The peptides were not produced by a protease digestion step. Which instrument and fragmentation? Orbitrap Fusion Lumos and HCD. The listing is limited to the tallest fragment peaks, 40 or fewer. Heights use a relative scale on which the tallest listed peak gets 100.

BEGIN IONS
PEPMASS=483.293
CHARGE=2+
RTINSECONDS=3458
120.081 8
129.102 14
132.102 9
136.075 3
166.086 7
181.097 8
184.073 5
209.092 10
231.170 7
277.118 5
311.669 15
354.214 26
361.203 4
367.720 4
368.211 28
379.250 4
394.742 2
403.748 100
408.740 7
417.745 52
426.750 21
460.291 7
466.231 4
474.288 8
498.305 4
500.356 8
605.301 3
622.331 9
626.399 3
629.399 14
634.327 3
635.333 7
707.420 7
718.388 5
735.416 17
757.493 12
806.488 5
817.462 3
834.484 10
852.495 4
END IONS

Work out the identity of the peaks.
y1 at 132.102, y2 at 231.170, y4 at 500.356, y5 at 629.399, y6 at 757.493, y6^2 at 379.250, b2 at 209.092, b4 at 466.231, b5 at 622.331, b5^2 at 311.669, b6 at 735.416, b6^2 at 368.211, b7 at 834.484, b7^2 at 417.745, b5-17 at 605.301, b6-17 at 718.388, b7-17 at 817.462, b7-18^2 at 408.740, a2 at 181.097, a6 at 707.420, a7 at 806.488, precursor-18^2 at 474.288, int(ERLV) at 498.305

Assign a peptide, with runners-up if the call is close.
(-17.03)-QPKERLVL
Confidence in the match: high, 99%

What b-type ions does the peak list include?
b2, b4, b5, b6 and b7.

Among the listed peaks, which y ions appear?
y1, y2, y4, y5 and y6.